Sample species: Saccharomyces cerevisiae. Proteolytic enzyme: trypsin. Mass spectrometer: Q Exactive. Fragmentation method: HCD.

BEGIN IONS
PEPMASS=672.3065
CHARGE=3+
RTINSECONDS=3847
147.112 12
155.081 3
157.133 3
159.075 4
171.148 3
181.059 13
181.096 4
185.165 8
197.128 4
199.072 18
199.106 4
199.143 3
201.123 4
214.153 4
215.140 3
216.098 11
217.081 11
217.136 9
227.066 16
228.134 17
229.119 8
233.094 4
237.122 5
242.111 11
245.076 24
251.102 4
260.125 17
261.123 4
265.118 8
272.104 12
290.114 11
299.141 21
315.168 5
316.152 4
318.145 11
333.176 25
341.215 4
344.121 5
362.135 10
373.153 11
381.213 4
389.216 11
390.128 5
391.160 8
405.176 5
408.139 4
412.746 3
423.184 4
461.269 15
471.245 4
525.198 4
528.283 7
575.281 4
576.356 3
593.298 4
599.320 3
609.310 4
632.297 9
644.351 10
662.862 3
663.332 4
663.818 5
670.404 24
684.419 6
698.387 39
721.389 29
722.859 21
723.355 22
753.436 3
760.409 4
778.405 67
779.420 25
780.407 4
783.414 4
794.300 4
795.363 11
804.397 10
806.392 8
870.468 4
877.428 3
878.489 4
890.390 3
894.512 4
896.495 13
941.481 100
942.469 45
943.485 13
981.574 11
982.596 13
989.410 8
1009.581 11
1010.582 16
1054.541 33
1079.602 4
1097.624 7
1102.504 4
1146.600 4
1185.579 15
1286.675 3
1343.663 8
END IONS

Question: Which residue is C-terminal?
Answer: It is lysine (K).

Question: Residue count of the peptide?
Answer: 17 residues.

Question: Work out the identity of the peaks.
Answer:
147.11	y1 +K
333.18	y3 +GE
461.27	y4 +K
721.39	y6 +PY
778.41	y7 +G
941.48	y8 +Y
471.25	y8^2+
1054.54	y9 +I
1185.58	y10 +M
593.30	y10^2+
1343.66	y12 +GT
722.86	y13^2+ +T
804.40	y14^2+ +Y
245.08	b2 +ED
408.14	b3 +Y
315.17	y3-H2O
316.15	y3-NH3
760.41	y7-H2O
663.33	y12-H2O^2+
663.82	y12-NH3^2+
877.43	y15-NH3^2+
227.07	b2-H2O
390.13	b3-H2O
217.08	a2
242.11	internal TGT-H2O
260.13	internal TGT
272.10	internal GTM-H2O
290.11	internal GTM
318.15	internal YGP
389.22	internal PYK
391.16	internal TGTM
423.18	internal YTGT
575.28	internal PYKGE
723.36	y13^2+ 13C

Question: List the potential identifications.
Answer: EDYYTGTMIYGPYKGEK
Confidence: secure
Also possible: none in contention

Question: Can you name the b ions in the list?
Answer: b2 and b3.

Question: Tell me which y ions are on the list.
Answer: y1, y3, y4, y6, y7, y8, y9, y10, y12, y13 and y14.